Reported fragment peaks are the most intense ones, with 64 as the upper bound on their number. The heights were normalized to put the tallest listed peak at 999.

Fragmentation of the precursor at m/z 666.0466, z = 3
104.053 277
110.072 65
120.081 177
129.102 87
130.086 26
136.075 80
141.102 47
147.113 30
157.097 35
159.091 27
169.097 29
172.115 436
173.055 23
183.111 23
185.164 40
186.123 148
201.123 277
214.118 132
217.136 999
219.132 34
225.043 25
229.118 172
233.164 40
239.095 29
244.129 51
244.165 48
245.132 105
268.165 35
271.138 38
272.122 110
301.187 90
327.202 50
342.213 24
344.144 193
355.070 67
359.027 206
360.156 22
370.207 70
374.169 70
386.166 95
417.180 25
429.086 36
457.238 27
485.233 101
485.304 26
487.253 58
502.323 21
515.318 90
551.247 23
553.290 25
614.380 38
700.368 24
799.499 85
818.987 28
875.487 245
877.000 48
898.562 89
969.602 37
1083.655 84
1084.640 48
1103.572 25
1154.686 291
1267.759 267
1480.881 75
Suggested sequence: MIDGVNVLANAVK(cam)VTLGPK [90%]
PTMs: carbamidomethylation on K13
Error: -0.4 ppm
Matched intensity: 64%
Cleavages seen: 15 of 18
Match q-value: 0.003
Precursor neutral mass: 1995.118 Da
Order not fixed by the main ion series: M1-I2, N6-V7, T15-L16
Matched peaks:
104.053 → imm. M
129.102 → y1-H2O+
130.086 → y1-NH3+
147.113 → y1+
157.097 → int(GV)
173.055 → int(DG)
183.111 → int(VT-H2O)
186.123 → int(VN-CO)
201.123 → int(VT)
214.118 → int(VN)
217.136 → a2+
229.118 → int(ID)
244.165 → y2+
245.132 → b2+
268.165 → int(LGP)
271.138 → int(GVN)
272.122 → int(DGV)
301.187 → y3+
327.202 → int(NVL)
360.156 → b3+
370.207 → int(GVNV)
386.166 → int(DGVN)
417.180 → b4+
485.304 → y9++
515.318 → y5+
614.380 → y6+
799.499 → y7+
818.987 → y16++
877.000 → b17++
898.562 → y8+
969.602 → y9+
1083.655 → y10+
1154.686 → y11+
1267.759 → y12+
1480.881 → y14+

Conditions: The digest was prepared with trypsin. The experiment used Q Exactive as its mass spectrometer. Where isotope peaks gave a fragment's charge, it was converted to its singly charged m/z.